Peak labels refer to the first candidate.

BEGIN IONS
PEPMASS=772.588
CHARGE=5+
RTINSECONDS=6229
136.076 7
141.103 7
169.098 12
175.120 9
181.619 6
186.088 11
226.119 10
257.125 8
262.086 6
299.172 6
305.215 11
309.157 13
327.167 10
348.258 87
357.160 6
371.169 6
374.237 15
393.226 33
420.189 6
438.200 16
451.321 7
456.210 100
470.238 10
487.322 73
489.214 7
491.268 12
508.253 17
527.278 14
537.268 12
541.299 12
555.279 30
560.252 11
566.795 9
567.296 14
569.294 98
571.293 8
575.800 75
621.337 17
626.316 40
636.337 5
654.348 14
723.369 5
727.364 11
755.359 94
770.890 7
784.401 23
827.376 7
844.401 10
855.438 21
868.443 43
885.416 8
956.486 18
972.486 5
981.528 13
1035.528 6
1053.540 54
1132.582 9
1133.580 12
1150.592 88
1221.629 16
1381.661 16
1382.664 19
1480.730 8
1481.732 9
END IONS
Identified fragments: y1 = 175.120, y3 = 393.226, y4 = 508.253, y5 = 621.337, y6 = 784.401, y7 = 855.438, y8 = 956.486, y9 = 1053.540, y9(2+) = 527.278, y10 = 1150.592, y10(2+) = 575.800, y11 = 1221.629, y12 = 1381.661, y13 = 1480.730, b1 = 456.210, b2 = 569.294, b3 = 626.316, b4 = 755.359, b5 = 868.443, b6 = 981.528, y8-NH3(2+) = 470.238, y9-H2O = 1035.528, y10-H2O = 1132.582, y10-H2O(2+) = 566.795, a2 = 541.299, a4 = 727.364, internal-PA-CO = 141.103, internal-PA = 169.098, internal-NA = 186.088, internal-PAG = 226.119, internal-NAA = 257.125, internal-C[Carbamidomethyl]T = 262.086, internal-LNA = 299.172, internal-PAGT = 327.167, internal-NAAN = 371.169, internal-C[Carbamidomethyl]TLN = 489.214, internal-PAGTEV = 555.279, Y immonium = 136.076, tag ion = 305.215, y10-H2O M+1 = 1133.580, y12 M+1 = 1382.664, y13 M+1 = 1481.732
Possible peptides: {"[TMTpro]-C[Trioxidation]LGELIC[Carbamidomethyl]TLNAANVPAGTEVVC[Carbamidomethyl]APPTAYIDFAR": "90%"}
PTMs: a TMTpro tag on the N-terminus, trioxidation on C1, carbamidomethylation on C7 and carbamidomethylation on C22; Elemental formula: C161[13C]7H269N41[15N]2O54S3; Backbone bonds with an ion: 18 of 32; Protein match: Triosephosphate isomerase (Tpi1, P17751); Location: 21-53; Species: Mus musculus

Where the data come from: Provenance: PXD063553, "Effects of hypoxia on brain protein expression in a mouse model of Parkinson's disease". Sample: Mus musculus. The study tests whether chronic continuous hypoxia (11% oxygen) prevents neurodegeneration in a mouse Parkinson's disease model made by intrastriatal injection of alpha-synuclein preformed fibrils, with alpha-synuclein monomer as the control. Substantia nigra proteomes and phosphoproteomes from four groups (monomer or fibril injection, each under normoxia or hypoxia) were quantified by TMTpro multiplexing. Substantia nigra lysed in urea/SDS EPPS buffer, reduced, alkylated, SP3 cleanup, Lys-C/trypsin digestion, TMTpro labelling and pooling; Fe-NTA phosphopeptide enrichment, flow-through for total proteome with basic reversed-phase fractionation; Orbitrap Fusion Lumos/Eclipse LC-MS/MS. Conditions of this sample: strain: C57BL/6J; material: substantia nigra; extract: phosphopeptide enrichment (Fe-NTA); method: TMTpro multiplex, Orbitrap LC-MS/MS; mixed conditions: alpha-synuclein monomer or preformed fibril injection, normoxia (21% oxygen) or hypoxia (11% oxygen). Proteolysis was carried out with trypsin. Peptides were fragmented with HCD.